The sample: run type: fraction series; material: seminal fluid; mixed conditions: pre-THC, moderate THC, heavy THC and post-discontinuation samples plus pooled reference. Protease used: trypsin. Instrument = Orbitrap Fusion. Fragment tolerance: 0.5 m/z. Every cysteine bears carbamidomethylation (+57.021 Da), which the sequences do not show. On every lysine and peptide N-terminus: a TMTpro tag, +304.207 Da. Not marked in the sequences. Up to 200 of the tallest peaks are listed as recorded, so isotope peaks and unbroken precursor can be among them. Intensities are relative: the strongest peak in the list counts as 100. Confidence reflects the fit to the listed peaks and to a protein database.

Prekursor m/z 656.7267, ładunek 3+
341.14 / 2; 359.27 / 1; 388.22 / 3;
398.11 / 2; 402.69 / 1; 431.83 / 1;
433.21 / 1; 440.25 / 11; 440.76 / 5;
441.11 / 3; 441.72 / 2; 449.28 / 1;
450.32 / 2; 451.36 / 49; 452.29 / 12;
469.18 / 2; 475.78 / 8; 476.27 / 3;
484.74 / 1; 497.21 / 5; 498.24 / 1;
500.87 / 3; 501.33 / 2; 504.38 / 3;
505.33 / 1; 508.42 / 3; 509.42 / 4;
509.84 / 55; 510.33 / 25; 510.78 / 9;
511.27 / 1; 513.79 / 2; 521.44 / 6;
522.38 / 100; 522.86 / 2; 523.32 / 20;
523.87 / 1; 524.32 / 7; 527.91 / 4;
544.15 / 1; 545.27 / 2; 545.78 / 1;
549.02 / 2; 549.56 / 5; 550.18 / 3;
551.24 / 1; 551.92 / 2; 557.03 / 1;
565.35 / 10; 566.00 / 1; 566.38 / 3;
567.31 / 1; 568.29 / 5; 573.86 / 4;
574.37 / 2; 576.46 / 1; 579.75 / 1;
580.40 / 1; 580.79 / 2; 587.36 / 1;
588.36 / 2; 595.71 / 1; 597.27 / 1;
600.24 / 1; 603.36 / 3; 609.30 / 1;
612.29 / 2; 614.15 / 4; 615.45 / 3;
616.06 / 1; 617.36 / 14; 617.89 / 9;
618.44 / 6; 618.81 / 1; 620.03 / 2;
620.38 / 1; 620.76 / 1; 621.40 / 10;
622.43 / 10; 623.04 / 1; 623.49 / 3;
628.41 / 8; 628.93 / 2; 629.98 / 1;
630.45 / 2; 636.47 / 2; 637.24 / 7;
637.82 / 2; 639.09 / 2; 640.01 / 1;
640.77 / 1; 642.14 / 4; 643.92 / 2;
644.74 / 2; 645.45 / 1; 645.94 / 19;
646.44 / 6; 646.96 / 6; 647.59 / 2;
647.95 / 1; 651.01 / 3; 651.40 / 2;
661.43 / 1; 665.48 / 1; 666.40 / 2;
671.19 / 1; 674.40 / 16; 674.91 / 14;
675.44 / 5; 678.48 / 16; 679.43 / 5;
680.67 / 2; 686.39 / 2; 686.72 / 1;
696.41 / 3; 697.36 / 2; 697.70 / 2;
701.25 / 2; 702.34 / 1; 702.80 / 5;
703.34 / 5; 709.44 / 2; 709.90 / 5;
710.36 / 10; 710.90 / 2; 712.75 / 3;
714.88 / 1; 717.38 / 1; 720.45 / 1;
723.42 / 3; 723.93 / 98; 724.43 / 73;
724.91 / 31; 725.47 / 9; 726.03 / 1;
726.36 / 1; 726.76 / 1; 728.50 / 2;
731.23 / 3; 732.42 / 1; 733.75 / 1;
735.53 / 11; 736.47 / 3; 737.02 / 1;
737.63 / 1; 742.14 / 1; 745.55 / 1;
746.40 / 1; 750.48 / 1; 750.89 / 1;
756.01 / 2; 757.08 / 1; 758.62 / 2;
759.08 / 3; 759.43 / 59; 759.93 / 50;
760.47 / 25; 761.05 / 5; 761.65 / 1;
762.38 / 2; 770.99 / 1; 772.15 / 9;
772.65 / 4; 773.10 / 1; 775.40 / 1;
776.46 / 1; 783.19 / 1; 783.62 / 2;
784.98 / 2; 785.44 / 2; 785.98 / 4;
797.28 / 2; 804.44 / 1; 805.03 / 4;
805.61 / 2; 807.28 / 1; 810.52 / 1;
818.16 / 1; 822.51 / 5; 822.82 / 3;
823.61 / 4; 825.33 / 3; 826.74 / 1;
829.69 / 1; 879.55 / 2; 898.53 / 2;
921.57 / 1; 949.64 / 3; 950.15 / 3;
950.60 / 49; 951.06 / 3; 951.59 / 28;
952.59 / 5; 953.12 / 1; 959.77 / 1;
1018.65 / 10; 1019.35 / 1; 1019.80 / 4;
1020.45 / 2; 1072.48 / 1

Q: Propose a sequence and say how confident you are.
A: AFVSLGAPWGGVAK - 0.99

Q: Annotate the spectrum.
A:
440.25 → b6(2+)
451.36 → y1
452.29 → y1 13C
509.84 → y7(2+)
522.38 → y2
573.86 → y9(2+)
617.36 → b9(2+)
621.40 → y3
645.94 → b10(2+)
678.48 → y4
679.43 → y4 13C
709.44 → b4
735.53 → y5
736.47 → y5 13C
759.43 → b13(2+)
822.51 → b5
950.60 → b7
1018.65 → y7

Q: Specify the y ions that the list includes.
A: y1, y2, y3, y4, y5, y7 and y9.

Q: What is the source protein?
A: Lysosomal phospholipase A and acyltransferase (PLA2G15, A0A1D5RAG6), residues 222 to 235.